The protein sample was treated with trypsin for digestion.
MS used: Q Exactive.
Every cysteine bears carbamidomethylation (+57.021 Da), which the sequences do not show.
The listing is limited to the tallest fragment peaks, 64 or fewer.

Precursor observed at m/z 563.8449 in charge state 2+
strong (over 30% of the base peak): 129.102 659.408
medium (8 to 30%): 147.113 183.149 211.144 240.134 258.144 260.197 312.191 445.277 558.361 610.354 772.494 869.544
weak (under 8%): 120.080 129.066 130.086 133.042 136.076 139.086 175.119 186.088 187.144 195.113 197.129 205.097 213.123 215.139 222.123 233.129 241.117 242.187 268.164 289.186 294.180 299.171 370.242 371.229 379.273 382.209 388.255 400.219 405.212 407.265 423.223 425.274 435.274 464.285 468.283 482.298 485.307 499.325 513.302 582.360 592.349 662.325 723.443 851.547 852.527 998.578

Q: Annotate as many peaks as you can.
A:
- y1 +K, 147.113
- y2 +L, 260.197
- y3 +Q, 388.255
- y4 +G, 445.277
- y5 +L, 558.361
- y6 +T, 659.408
- y7 +I, 772.494
- y8 +P, 869.544
- y8²⁺, 435.274
- y9 +E, 998.578
- b2 +KE, 258.144
- b4 +PI, 468.283
- y1-H2O, 129.102
- y1-NH3, 130.086
- y2-H2O, 242.187
- y3-H2O, 370.242
- y3-NH3, 371.229
- y8-NH3, 852.527
- b2-H2O, 240.134
- b2-NH3, 241.117
- int(PIT-H2O), 294.180
- int(LGQ), 299.171
- int(PIT), 312.191
- int(TLGQ), 400.219
- int(PITL), 425.274
- int(PITLG), 482.298
- int(PITLGQ), 610.354

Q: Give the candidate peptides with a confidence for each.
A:
1. KEPITLGQLK, probability 99%

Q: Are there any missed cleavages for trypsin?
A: 1, located after K1.

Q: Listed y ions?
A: y1, y2, y3, y4, y5, y6, y7, y8 and y9.

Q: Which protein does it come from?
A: peptidylprolyl isomerase (TDE_1658, Q73M52), residues 35 to 44.

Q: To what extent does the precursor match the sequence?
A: The error is -0.5 ppm, given a calculated m/z of 563.8452.